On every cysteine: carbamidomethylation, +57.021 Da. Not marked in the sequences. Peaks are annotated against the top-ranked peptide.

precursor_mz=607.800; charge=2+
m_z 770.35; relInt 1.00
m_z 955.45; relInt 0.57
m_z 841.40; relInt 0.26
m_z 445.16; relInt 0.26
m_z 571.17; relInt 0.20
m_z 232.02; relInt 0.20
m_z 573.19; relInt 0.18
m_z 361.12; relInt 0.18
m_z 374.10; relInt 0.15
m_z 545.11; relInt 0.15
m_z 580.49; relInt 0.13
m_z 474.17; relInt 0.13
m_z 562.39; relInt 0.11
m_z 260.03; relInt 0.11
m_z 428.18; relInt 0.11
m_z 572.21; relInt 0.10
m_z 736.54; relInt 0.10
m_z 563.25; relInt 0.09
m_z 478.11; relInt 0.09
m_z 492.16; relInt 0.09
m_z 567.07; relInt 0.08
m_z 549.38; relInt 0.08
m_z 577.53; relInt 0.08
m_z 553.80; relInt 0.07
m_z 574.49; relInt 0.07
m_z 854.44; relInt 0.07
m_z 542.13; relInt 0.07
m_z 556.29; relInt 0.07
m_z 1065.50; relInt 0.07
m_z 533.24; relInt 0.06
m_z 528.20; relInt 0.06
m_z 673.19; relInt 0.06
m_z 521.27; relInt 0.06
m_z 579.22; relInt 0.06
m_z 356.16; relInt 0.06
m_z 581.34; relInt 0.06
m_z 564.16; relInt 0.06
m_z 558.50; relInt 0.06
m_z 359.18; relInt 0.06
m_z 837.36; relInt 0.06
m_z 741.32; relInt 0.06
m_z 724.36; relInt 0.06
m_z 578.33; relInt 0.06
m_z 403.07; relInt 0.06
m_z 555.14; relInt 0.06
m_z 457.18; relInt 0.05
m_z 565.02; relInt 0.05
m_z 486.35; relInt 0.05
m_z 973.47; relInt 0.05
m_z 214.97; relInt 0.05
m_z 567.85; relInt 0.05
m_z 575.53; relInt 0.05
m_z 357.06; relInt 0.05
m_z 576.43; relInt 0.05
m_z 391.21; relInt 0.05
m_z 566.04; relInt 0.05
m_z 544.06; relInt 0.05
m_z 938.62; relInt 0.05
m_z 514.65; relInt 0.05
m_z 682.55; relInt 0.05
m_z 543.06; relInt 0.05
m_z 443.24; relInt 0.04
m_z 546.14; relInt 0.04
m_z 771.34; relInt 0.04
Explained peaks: {"361.12": "y3+", "474.17": "y4+", "545.11": "y5+", "770.35": "y7+", "841.40": "y8+", "955.45": "y9+", "478.11": "y9++", "260.03": "b2+", "374.10": "b3+", "445.16": "b4+", "542.13": "b5+", "741.32": "b7+", "854.44": "b8+", "457.18": "y4-NH3+", "356.16": "b3-H2O+", "428.18": "b4-NH3+", "837.36": "b8-NH3+", "232.02": "a2+", "546.14": "y5+ isotope", "771.34": "y7+ isotope"}
What it could be:
#1 CVNAPQAIADR | firm
Modified residues: only the fixed ones
Molecular formula: C49H83N17O17S
Explained intensity: 54%
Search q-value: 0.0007
Residues whose order the peaks leave open: C1-V2, A9-R11

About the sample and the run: The study covers Mus musculus and Rattus norvegicus. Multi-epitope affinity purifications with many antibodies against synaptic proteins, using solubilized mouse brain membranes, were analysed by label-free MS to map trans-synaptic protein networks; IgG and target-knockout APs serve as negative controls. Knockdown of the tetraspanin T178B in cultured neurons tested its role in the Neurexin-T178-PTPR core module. The sample: material: brain membrane fraction; treatment: affinity purification with anti-NRX1-3; method: Orbitrap Elite, CID top10. For digestion, trypsin was used. The fragment scans are low resolution (about ±0.5 m/z).